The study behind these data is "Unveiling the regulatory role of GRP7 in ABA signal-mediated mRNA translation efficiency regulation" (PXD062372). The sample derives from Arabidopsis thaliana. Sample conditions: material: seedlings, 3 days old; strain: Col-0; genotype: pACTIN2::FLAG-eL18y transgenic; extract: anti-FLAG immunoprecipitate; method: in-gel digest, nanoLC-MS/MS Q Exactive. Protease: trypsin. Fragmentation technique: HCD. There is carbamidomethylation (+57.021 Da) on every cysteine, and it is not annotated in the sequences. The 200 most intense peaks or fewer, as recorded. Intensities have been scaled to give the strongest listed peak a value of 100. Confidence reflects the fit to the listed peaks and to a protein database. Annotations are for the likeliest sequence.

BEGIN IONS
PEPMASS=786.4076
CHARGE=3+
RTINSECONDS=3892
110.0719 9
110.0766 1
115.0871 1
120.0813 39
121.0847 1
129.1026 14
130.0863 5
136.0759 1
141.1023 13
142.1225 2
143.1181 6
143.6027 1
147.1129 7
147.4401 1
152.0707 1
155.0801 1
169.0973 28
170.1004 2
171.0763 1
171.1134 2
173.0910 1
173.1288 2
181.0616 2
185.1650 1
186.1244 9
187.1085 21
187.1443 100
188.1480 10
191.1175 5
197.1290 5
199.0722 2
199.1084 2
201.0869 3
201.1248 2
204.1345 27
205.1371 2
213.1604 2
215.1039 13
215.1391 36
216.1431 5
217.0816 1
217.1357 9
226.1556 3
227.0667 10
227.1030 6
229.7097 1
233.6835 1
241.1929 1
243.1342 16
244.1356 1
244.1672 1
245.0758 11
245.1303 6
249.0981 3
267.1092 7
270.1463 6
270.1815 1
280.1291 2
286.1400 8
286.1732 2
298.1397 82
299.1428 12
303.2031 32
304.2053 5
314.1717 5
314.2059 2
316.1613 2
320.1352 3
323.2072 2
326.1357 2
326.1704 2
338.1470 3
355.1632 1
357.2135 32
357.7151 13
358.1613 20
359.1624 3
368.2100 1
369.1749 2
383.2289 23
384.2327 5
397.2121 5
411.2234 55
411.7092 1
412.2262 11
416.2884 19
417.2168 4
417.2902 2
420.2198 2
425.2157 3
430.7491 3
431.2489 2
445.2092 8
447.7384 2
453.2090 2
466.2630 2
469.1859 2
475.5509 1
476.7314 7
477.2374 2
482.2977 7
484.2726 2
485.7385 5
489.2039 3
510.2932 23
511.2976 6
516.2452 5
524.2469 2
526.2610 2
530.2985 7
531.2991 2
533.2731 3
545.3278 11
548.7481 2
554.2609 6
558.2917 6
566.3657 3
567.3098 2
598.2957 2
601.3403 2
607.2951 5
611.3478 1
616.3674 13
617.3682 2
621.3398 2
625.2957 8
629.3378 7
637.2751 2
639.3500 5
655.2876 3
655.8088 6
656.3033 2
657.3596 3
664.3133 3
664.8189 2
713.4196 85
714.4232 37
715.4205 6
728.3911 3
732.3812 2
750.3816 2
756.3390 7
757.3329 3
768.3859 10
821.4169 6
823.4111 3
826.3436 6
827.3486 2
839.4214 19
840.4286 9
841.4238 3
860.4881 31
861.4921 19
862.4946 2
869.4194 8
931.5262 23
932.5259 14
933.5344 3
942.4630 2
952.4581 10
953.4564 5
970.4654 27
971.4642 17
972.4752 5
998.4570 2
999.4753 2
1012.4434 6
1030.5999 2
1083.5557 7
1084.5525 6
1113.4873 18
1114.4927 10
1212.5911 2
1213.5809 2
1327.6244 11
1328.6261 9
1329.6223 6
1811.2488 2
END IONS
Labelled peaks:
- y1+, 147.1129
- y2+, 204.1345
- y3+, 303.2031
- y4+, 416.2884
- y5+, 545.3278
- y6+, 616.3674
- y7+, 713.4196
- y7++, 357.2135
- y8+, 860.4881
- y8++, 430.7491
- y9+, 931.5262
- y9++, 466.2630
- y10+, 1030.5999
- b2+, 215.1391
- b6+, 639.3500
- b7+, 768.3859
- b8+, 839.4214
- b8++, 420.2198
- b9+, 970.4654
- b9++, 485.7385
- b10+, 1083.5557
- b11+, 1212.5911
- b12+, 1327.6244
- b12++, 664.3133
- y1-H2O+, 129.1026
- y1-NH3+, 130.0863
- y2-H2O+, 186.1244
- y2-NH3+, 187.1085
- y3-NH3+, 286.1732
- b2-H2O+, 197.1290
- b5-H2O+, 484.2726
- b6-H2O+, 621.3398
- b7-H2O+, 750.3816
- b8-H2O+, 821.4169
- b9-H2O+, 952.4581
- b9-H2O++, 476.7314
- b10-H2O++, 533.2731
- a2+, 187.1443
- a6+, 611.3478
- int PA-CO, 141.1023
- int VA-CO, 143.1181
- int PA, 169.0973
- int VA, 171.1134
- int EA-CO, 173.0910
- int IV-CO, 185.1650
- int EA, 201.0869
- int IV, 213.1604
- int DV, 215.1039
- int ED-CO, 217.0816
- int ML-CO, 217.1357
- int ED-H2O, 227.0667
- int LE, 243.1342
- int ED, 245.0758
- int ML, 245.1303
- int HE-H2O, 249.0981
- int HE, 267.1092
- int IVG, 270.1815
- int PAE-H2O, 280.1291
- int DVA, 286.1400
- int PAE, 298.1397
- int AEI, 314.1717
- int HEA-H2O, 320.1352
- int HEA, 338.1470
- int LED, 358.1613
- int PAEI, 411.2234
- int TSVH, 425.2157
- int EAML, 445.2092
- int SVHE, 453.2090
- int HEAM, 469.1859
- int MLED, 489.2039
- int PAEIV, 510.2932
- int PAEIVG, 567.3098
- imm. H, 110.0719
- imm. F, 120.0813
- imm. F isotope, 121.0847
- int PA isotope, 170.1004
- a2+ isotope, 188.1480
- y2+ isotope, 205.1371
- b2+ isotope, 216.1431
- int LE isotope, 244.1356
- int PAE isotope, 299.1428
- y3+ isotope, 304.2053
- y7++ isotope, 357.7151
- int LED isotope, 359.1624
- int PAEI isotope, 412.2262
- y4+ isotope, 417.2902
- y8++ isotope, 431.2489
- b9-H2O++ isotope, 477.2374
- int PAEIV isotope, 511.2976
- y6+ isotope, 617.3682
- b12++ isotope, 664.8189
- y7+ isotope, 714.4232
- y7+ 2nd isotope, 715.4205
- b8+ isotope, 840.4286
- y8+ isotope, 861.4921
- y8+ 2nd isotope, 862.4946
- y9+ isotope, 932.5259
- y9+ 2nd isotope, 933.5344
- b9-H2O+ isotope, 953.4564
- b9+ isotope, 971.4642
- b9+ 2nd isotope, 972.4752
- b10+ isotope, 1084.5525
- b12+ isotope, 1328.6261
- b12+ 2nd isotope, 1329.6223
Possible identities:
- TLTSVHEAMLEDVAFPAEIVGK, probability 99%
Modified residues: none; Formula: C105H169N25O34S; Intensity explained: 82%; Bond coverage: 17 of 21